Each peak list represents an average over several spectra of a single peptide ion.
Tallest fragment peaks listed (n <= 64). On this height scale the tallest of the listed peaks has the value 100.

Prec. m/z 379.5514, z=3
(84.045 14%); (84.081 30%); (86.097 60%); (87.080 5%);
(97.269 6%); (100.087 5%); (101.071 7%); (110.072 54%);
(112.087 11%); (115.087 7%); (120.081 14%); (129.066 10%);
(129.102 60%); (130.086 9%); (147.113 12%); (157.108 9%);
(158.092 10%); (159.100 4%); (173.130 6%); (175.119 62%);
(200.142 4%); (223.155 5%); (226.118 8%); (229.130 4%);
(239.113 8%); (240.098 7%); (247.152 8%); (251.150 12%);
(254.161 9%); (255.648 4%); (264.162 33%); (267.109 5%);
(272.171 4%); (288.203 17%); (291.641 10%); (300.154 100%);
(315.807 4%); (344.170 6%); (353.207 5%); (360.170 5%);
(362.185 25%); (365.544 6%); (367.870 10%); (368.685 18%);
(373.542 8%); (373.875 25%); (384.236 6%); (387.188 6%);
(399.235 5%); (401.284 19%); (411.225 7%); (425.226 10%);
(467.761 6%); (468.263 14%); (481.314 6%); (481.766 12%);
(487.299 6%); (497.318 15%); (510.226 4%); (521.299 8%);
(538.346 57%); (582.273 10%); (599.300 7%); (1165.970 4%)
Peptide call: RRGNDHLLR
Probability correct: 99%
Mods: none; Theoretical neutral mass: 1135.6323 Da; Cleavages seen: 5 of 8; Residues whose order the peaks leave open: G3-D5
Labelled peaks:
175.119 y1 +R
288.203 y2 +L
401.284 y3 +L
538.346 y4 +H
157.108 b2++ +RR
599.300 b5 +GND
300.154 b5++
368.685 b6++ +H
425.226 b7++ +L
481.766 b8++ +L
158.092 y1-NH3
353.207 b3-NH3
582.273 b5-NH3
291.641 b5-NH3++
360.170 b6-NH3++
373.875 p-NH3+++
223.155 internal HL-CO
251.150 internal HL
86.097 immonium L/I
110.072 immonium H
112.087 immonium R-NH3

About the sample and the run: Sample origin: Escherichia coli. Frag. method: HCD.